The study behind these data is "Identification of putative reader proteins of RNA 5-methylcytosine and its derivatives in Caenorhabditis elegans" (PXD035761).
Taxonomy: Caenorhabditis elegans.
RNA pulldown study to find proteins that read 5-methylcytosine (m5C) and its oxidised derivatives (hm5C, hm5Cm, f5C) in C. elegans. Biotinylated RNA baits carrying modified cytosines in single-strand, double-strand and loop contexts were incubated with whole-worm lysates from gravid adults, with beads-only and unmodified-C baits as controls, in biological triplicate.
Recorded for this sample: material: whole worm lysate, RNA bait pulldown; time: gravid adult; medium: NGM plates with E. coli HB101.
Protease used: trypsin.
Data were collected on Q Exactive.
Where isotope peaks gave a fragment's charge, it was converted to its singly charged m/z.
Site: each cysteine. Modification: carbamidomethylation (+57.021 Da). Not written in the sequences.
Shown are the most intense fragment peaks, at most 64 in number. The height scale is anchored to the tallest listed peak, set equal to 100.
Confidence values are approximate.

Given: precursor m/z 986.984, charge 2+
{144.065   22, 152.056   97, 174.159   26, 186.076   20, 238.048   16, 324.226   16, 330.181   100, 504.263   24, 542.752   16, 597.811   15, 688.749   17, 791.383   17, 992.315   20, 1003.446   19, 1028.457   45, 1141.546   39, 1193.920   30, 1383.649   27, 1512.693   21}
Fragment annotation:
ion	m/z
y4	504.263
y9	1028.457
y10	1141.546
y12	1383.649
y13	1512.693
b3-H2O	330.181
Suggested sequence: VTFLENQLNSDAHEEVK
Probability: 90%
Mods: none | Elemental formula: C85H133N23O31 | Theoretical neutral mass: 1971.9538 Da | Explained intensity: 44% | Backbone bonds with an ion: 5 of 16 | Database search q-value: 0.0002 | Protein match: AMPK1_CBM domain-containing protein (CELE_F46H5.7, H2L049) | Position in protein: 281-297 | Species: Caenorhabditis elegans | Measured neutral mass: 1971.953 Da | Order not shown by the fragments: V1-L4, N6-Q7, N9-H13, E14-K17